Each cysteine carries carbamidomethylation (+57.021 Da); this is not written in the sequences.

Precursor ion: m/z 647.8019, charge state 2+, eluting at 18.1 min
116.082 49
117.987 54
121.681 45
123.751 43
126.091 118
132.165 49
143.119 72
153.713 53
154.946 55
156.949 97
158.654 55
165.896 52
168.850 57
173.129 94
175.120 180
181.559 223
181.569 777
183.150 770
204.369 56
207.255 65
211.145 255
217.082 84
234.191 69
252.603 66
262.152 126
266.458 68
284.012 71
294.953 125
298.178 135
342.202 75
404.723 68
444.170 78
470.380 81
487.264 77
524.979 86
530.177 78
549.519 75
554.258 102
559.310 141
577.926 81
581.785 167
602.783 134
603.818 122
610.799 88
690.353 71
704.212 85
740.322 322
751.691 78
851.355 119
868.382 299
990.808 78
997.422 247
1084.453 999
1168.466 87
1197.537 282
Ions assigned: 175.120 y(1), 183.150 a(2), 211.145 b(2), 217.082 SE internal, 262.152 y(2), 298.178 b(3), 444.170 EQGE internal, 554.258 y(4), 740.322 y(6), 851.355 y(7)-NH3, 868.382 y(7), 997.422 y(8), 1084.453 y(9), 1197.537 y(10)
Suggested sequence: PLSEQGEYESR
Certainty: very strong, 99%
Molecular formula: C54H83N15O22; Monoisotopic mass: 1293.5837 Da; Precursor error: +4.3 ppm; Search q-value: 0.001; Residues the ladder does not order: G6-E7, Y8-E9

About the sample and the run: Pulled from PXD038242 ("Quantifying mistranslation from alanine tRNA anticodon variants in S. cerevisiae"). Organism(s): Saccharomyces cerevisiae. Experimental condition: material: cells; medium: medium lacking leucine and uracil. Proteolysis was carried out with trypsin. Instrument: Orbitrap Eclipse; fragmentation: HCD.